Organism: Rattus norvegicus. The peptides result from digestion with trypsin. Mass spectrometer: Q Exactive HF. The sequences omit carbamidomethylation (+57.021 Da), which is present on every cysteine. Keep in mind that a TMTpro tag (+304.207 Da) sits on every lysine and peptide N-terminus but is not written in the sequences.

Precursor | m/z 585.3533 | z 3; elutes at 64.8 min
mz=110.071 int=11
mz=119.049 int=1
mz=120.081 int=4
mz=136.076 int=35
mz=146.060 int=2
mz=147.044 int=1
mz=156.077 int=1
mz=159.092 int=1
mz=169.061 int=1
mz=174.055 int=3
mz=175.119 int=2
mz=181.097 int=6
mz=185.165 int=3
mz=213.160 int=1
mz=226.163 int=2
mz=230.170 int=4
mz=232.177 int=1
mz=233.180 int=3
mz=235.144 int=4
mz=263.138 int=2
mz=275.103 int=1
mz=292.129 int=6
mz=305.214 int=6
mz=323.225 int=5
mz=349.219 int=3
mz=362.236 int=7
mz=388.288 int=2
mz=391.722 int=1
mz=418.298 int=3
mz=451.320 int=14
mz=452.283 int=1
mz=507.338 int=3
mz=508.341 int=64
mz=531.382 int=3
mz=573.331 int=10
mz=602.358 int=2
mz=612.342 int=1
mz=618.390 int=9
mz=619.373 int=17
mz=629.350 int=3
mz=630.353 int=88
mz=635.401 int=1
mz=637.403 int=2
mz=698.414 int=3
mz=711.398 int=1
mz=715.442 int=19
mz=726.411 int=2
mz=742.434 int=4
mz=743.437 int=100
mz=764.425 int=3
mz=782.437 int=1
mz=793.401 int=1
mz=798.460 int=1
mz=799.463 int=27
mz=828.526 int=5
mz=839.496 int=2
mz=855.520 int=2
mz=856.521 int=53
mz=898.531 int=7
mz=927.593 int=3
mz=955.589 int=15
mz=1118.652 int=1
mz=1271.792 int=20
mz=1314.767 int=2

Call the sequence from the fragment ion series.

The uncharged mass of the precursor at m/z 585.3533 (3+) is 1753.038 Da.

y series (read from the C-terminus; start 19.018, water plus a proton):
y1 451.320: +432.302 = K(+304.21)
y2 508.341: +57.021 = G
y4 799.463: +291.122 = tentatively Q + Y, order unknown
y5 898.531: +99.068 = V
From the final y ion to the whole peptide (MH+): 855.51 = residues left unassigned

b series from the N-terminal end, starting value H+ (1.007):
b1 362.236: +361.229 = G with the terminal +304.21
b3 573.331: +211.095 = tentatively N + P, order unknown
b4 630.353: +57.022 = G
b5 743.437: +113.084 = L/I
b6 856.521: +113.084 = L/I
b7 955.589: +99.068 = V
b8 1118.652: +163.063 = Y
From the end of the b ladder to the whole peptide (MH+, less water): 617.38 = residues left unassigned

Given the precursor mass, the b ion at 1118.652 and the y ion at 508.341 break bonds that are 128.06 apart: Q

Partial sequence: G<gap 211.095>GLLVYQGK. I and L are not distinguished.

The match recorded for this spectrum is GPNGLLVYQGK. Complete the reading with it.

PN accounts for the 211.095 gap (calc. 211.096).
Calculated mass 1753.038 Da; observed 1753.038 Da.

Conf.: 0.99
Peak identities: 743.437 = b(5), 630.353 = b(4), 508.341 = y(2), 856.521 = b(6), 136.076 = Imm-Y, 799.463 = y(4), 715.442 = a(5), 619.373 = y(3)-NH3, 955.589 = b(7), 451.320 = y(1), 573.331 = b(3), 618.390 = y(3)-H2O, 898.531 = y(5), 362.236 = b(1), 305.214 = cleaved tag, 292.129 = internal YQ, 828.526 = a(6), 235.144 = internal VY-CO, 185.165 = internal LV-CO, 927.593 = a(7), 726.411 = b(5)-NH3, 839.496 = b(6)-NH3, 263.138 = internal VY, 226.163 = y(1)++, 602.358 = a(4), 391.722 = y(4)-NH3++, 612.342 = b(4)-H2O, 213.160 = internal LV, 782.437 = y(4)-NH3, 1118.652 = b(8)